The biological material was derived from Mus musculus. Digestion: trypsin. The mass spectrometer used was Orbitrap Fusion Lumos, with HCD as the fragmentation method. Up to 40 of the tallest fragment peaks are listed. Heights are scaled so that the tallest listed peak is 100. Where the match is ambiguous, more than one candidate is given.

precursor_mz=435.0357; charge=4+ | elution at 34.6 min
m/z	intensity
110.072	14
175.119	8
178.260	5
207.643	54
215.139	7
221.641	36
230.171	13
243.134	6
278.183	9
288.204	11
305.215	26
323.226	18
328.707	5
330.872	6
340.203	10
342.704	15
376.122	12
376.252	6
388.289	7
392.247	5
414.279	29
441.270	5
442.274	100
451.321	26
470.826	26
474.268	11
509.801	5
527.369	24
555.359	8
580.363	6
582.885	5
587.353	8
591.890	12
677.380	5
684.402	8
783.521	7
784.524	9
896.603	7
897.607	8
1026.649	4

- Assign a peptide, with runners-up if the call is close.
  (tmtpro)-HLELGK(tmtpro)K(tmtpro) [98%]

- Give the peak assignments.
  Imm-H (110.072) | LE-CO internal (215.139) | b(1)²⁺ (221.641) | LE internal (243.134) | b(2)²⁺ (278.183) | cleaved tag (305.215) | b(3)²⁺ (342.704) | a(1) (414.279) | b(1) (442.274) | y(1) (451.321) | y(3)²⁺ (470.826) | y(4)²⁺ (527.369) | b(2) (555.359) | y(5)-H2O²⁺ (582.885) | y(5)²⁺ (591.890) | b(3) (684.402)

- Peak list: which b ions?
  b1, b2 and b3.